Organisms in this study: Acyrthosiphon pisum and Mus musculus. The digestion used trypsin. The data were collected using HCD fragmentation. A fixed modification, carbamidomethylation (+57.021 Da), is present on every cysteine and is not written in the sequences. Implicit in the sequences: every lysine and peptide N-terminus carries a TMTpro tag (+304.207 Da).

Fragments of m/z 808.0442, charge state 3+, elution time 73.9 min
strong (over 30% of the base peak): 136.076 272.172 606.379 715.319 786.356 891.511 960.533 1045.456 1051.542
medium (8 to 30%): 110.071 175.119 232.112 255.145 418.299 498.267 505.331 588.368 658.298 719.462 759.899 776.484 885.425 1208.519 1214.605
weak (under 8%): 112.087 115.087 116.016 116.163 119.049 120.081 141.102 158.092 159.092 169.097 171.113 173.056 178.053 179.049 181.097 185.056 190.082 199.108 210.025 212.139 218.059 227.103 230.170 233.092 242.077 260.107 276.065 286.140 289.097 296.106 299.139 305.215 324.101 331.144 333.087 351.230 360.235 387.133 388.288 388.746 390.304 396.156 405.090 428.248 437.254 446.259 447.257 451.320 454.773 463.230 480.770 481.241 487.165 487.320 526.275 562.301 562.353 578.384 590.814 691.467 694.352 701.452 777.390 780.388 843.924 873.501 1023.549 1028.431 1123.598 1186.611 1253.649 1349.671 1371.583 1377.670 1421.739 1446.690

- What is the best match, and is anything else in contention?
  1. ISTLGDCYYCVAGCPEPR (confidence 0.99)

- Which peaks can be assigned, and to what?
  imm. R-NH3 112.09
imm. Y 136.08
y1-NH3 158.09
int LG 171.11
int GD 173.06
y1 175.12
int PE-CO 199.11
int GC 218.06
int PE 227.10
int CV-CO 232.11
y2-NH3 255.15
int CV 260.11
y2 272.17
int DC 276.07
int LGD 286.14
int AGC 289.10
int CY-CO 296.11
cleaved tag 305.22
int CY 324.10
int CVA 331.14
int GDC 333.09
int CPE 387.13
a1 390.30
b1 418.30
y4-NH3 481.24
int CYY 487.17
b2-H2O 487.32
y4 498.27
b2 505.33
a3 578.38
b3-H2O 588.37
b3 606.38
y5 658.30
a4 691.47
b4-H2O 701.45
y6 715.32
b4 719.46
b5 776.48
y7 786.36
b6-H2O 873.50
y8 885.43
b6 891.51
a7 1023.55
y9-NH3 1028.43
y9 1045.46
b7 1051.54
a8 1186.61
y10 1208.52
b8 1214.61
a9 1349.67
y11 1371.58
b9 1377.67

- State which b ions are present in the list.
  b1, b2, b3, b4, b5, b6, b7, b8 and b9.